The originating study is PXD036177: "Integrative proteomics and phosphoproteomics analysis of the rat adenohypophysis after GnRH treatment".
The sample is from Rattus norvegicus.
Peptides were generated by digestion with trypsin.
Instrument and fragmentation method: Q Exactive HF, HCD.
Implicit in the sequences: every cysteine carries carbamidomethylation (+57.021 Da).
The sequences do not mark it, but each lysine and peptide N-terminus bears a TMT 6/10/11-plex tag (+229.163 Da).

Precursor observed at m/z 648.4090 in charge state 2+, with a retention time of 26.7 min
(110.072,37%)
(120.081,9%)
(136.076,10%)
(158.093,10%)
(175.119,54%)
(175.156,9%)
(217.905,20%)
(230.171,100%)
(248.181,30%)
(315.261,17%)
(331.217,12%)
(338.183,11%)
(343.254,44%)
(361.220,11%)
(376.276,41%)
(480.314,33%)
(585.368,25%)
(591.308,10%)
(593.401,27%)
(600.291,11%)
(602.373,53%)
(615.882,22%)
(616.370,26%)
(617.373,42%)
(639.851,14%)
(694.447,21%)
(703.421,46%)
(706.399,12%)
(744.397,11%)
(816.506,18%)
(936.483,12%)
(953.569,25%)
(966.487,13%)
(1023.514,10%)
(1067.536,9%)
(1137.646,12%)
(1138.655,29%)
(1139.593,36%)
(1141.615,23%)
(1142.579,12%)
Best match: LHITPEK
How sure: 0.98
Alternatives: none close
PTMs: only the fixed ones | Calculated monoisotopic mass: 1294.8015 Da | Precursor error: +1.5 ppm | Intensity explained: 48% | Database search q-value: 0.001 | From protein: Phosphatidylinositol-3-phosphatase SAC1 (Sacm1l, Q9ES21) | Protein positions: 11-17 | Organism: Rattus norvegicus | Order taken from the database: P5-E6
Fragment annotation:
(110.072,37%) [imm. H]
(120.081,9%) [?]
(136.076,10%) [?]
(158.093,10%) [?]
(175.119,54%) [?]
(175.156,9%) [?]
(217.905,20%) [?]
(230.171,100%) [whole tag]
(248.181,30%) [?]
(315.261,17%) [a1]
(331.217,12%) [?]
(338.183,11%) [?]
(343.254,44%) [b1]
(361.220,11%) [?]
(376.276,41%) [y1]
(480.314,33%) [b2]
(585.368,25%) [?]
(591.308,10%) [?]
(593.401,27%) [b3]
(600.291,11%) [?]
(602.373,53%) [y3]
(615.882,22%) [?]
(616.370,26%) [?]
(617.373,42%) [?]
(639.851,14%) [?]
(694.447,21%) [b4]
(703.421,46%) [y4]
(706.399,12%) [?]
(744.397,11%) [?]
(816.506,18%) [y5]
(936.483,12%) [?]
(953.569,25%) [y6]
(966.487,13%) [?]
(1023.514,10%) [?]
(1067.536,9%) [?]
(1137.646,12%) [?]
(1138.655,29%) [?]
(1139.593,36%) [?]
(1141.615,23%) [?]
(1142.579,12%) [?]